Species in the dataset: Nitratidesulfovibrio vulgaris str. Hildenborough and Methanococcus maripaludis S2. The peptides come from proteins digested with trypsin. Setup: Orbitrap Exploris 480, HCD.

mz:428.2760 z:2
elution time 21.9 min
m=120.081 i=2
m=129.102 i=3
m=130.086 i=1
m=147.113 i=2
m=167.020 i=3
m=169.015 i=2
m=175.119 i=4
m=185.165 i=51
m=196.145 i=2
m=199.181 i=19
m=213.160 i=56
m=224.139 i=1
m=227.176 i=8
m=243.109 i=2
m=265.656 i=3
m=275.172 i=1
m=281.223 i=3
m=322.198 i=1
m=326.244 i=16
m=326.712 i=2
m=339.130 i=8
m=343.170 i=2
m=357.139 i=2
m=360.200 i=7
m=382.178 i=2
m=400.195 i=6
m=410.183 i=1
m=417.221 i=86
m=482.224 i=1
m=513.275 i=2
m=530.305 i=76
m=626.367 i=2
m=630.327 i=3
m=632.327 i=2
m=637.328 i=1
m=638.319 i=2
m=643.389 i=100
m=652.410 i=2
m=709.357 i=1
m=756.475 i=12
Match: VLLIGGGAR
Estimated confidence: confident
Competing matches: n/a
Elemental formula: C38H70N12O10; Calculated monoisotopic mass: 854.5338 Da; Share of listed intensity explained: 91%; Cleavages seen: 6 of 8; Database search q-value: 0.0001; Protein: Phosphoribosylamine--glycine ligase (purD, Q6M079); Protein positions: 3-11; Taxon: Methanococcus maripaludis; Order not shown by the fragments: G6-A8
Fragment ions:
m=120.081 i=2 "?"
m=129.102 i=3 "?"
m=130.086 i=1 "?"
m=147.113 i=2 "?"
m=167.020 i=3 "?"
m=169.015 i=2 "?"
m=175.119 i=4 "y1"
m=185.165 i=51 "a2"
m=196.145 i=2 "?"
m=199.181 i=19 "int(LL-CO)"
m=213.160 i=56 "b2"
m=224.139 i=1 "?"
m=227.176 i=8 "int(LL)"
m=243.109 i=2 "int(GGGA)"
m=265.656 i=3 "y6(2+)"
m=275.172 i=1 "?"
m=281.223 i=3 "?"
m=322.198 i=1 "y7(2+)"
m=326.244 i=16 "b3"
m=326.712 i=2 "?"
m=339.130 i=8 "?"
m=343.170 i=2 "y4-NH3"
m=357.139 i=2 "?"
m=360.200 i=7 "y4"
m=382.178 i=2 "?"
m=400.195 i=6 "y5-NH3"
m=410.183 i=1 "?"
m=417.221 i=86 "y5"
m=482.224 i=1 "?"
m=513.275 i=2 "y6-NH3"
m=530.305 i=76 "y6"
m=626.367 i=2 "y7-NH3"
m=630.327 i=3 "?"
m=632.327 i=2 "?"
m=637.328 i=1 "?"
m=638.319 i=2 "?"
m=643.389 i=100 "y7"
m=652.410 i=2 "?"
m=709.357 i=1 "?"
m=756.475 i=12 "y8"